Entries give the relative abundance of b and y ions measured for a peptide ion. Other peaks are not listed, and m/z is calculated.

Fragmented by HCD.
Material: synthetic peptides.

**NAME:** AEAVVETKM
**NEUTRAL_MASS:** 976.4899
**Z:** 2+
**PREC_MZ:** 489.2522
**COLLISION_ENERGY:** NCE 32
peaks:
[150.058] 0.08 [y1]
[201.087] 1.00 [b2]
[272.124] 0.58 [b3]
[278.153] 0.29 [y2]
[304.160] 0.03 [y5^2+]
[371.193] 0.09 [b4]
[379.201] 0.39 [y3]
[508.244] 0.25 [y4]
[607.312] 0.49 [y5]
[706.380] 0.18 [y6]
[777.417] 0.38 [y7]
[906.460] 0.03 [y8]

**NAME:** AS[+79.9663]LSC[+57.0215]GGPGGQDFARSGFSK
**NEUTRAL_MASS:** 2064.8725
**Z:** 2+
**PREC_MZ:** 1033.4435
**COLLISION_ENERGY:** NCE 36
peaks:
[147.113] 0.16 [y1]
[234.145] 0.38 [y2]
[381.213] 0.14 [y3]
[438.235] 0.08 [y4]
[525.267] 0.20 [y5]
[628.805] 0.08 [y12^2+]
[677.331] 0.49 [y13^2+]
[681.368] 0.30 [y6]
[705.842] 0.32 [y14^2+]
[734.352] 0.31 [y15^2+]
[752.405] 0.31 [y7]
[814.368] 0.29 [y16^2+]
[857.884] 0.19 [y17^2+]
[899.473] 1.00 [y8]
[1014.500] 0.48 [y9]
[1142.559] 0.20 [y10]
[1199.580] 0.47 [y11]
[1256.602] 0.39 [y12]
[1353.655] 0.91 [y13]
[1410.676] 0.47 [y14]
[1467.698] 0.57 [y15]
[1714.760] 0.07 [y17]

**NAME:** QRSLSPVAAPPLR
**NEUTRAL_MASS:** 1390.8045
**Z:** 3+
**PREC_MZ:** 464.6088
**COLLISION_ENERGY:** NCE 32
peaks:
[175.119] 0.11 [y1]
[241.658] 0.33 [y4^2+]
[285.167] 0.02 [b2]
[286.661] 0.04 [b5^2+]
[335.188] 0.40 [b6^2+]
[384.722] 0.10 [b7^2+]
[385.256] 0.24 [y3]
[410.756] 0.01 [y8^2+]
[420.240] 0.07 [b8^2+]
[482.309] 1.00 [y4]
[485.283] 0.06 [b4]
[553.346] 0.38 [y5]
[572.315] 0.75 [b5]
[624.383] 0.98 [y6]
[723.451] 0.11 [y7]
[768.436] 0.25 [b7]
[820.504] 0.03 [y8]
[839.473] 0.15 [b8]
[910.510] 0.06 [b9]

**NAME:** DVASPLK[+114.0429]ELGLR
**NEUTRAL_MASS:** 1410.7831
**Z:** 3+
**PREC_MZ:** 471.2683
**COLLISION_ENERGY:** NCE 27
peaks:
[175.119] 0.03 [y1]
[215.103] 0.19 [b2]
[286.140] 0.05 [b3]
[288.203] 0.02 [y2]
[345.224] 0.16 [y3]
[373.172] 0.03 [b4]
[415.248] 0.05 [y6^2+]
[458.309] 0.09 [y4]
[471.790] 0.03 [y7^2+]
[520.317] 1.00 [y8^2+]
[563.833] 0.19 [y9^2+]
[583.309] 0.01 [b6]
[587.351] 0.14 [y5]
[599.351] 0.22 [y10^2+]
[829.489] 0.08 [y6]
[942.573] 0.03 [y7]
[954.489] 0.02 [b8]
[1039.626] 0.04 [y8]

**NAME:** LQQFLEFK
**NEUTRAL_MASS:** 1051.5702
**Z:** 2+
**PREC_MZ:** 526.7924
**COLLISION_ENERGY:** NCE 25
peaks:
[147.113] 0.04 [y1]
[242.150] 0.65 [b2]
[294.181] 0.16 [y2]
[370.208] 0.08 [b3]
[406.221] 0.02 [y6^2+]
[423.224] 0.09 [y3]
[470.250] 0.15 [y7^2+]
[517.277] 0.03 [b4]
[536.308] 0.08 [y4]
[630.361] 0.02 [b5]
[683.376] 0.24 [y5]
[759.404] 0.03 [b6]
[811.435] 1.00 [y6]
[939.493] 0.10 [y7]

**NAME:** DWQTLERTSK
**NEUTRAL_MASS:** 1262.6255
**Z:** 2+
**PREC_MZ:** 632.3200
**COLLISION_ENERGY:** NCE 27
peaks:
[302.114] 0.50 [b2]
[430.172] 0.17 [b3]
[481.767] 0.50 [y8^2+]
[491.294] 0.17 [y4]
[574.807] 0.83 [y9^2+]
[620.336] 0.33 [y5]
[733.420] 0.33 [y6]
[834.468] 1.00 [y7]
[962.527] 0.50 [y8]